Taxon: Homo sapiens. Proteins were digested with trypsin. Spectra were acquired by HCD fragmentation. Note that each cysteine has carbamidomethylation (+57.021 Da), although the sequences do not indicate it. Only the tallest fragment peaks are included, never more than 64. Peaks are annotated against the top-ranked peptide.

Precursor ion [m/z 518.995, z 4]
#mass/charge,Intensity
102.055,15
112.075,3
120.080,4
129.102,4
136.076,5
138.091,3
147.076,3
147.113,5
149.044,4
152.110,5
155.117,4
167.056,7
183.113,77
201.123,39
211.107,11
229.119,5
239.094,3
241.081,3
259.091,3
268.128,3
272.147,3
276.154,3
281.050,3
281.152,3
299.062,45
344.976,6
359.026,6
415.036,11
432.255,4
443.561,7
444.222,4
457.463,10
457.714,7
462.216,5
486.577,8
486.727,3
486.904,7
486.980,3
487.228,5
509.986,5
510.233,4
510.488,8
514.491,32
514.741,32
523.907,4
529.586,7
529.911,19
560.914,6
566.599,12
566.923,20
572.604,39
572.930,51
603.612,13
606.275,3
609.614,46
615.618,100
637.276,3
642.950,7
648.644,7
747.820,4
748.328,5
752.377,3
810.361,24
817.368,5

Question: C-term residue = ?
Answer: Lysine, written K.

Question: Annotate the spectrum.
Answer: 147.113 (y1), 152.110 (y2^2), 432.255 (y3), 281.152 (y4^2), 443.561 (y9^3), 486.577 (y10^3), 529.586 (y11^3), 572.604 (y12^3), 615.618 (y13^3), 648.644 (y14^3), 229.119 (b2), 642.950 (b14^3), 129.102 (y1-18), 272.147 (y4-18^2), 211.107 (b2-18), 747.820 (b11-18^2), 748.328 (b11-17^2), 102.055 (a1), 201.123 (a2), 514.491 (precursor-18^4), 514.741 (precursor-17^4), 241.081 (int(EE-18)), 259.091 (int(EE)), 136.076 (immonium Y)

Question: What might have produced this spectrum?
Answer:
  EVEEEERRYYEEERK - firm

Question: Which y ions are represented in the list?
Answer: y1, y2, y3, y4, y9, y10, y11, y12, y13 and y14.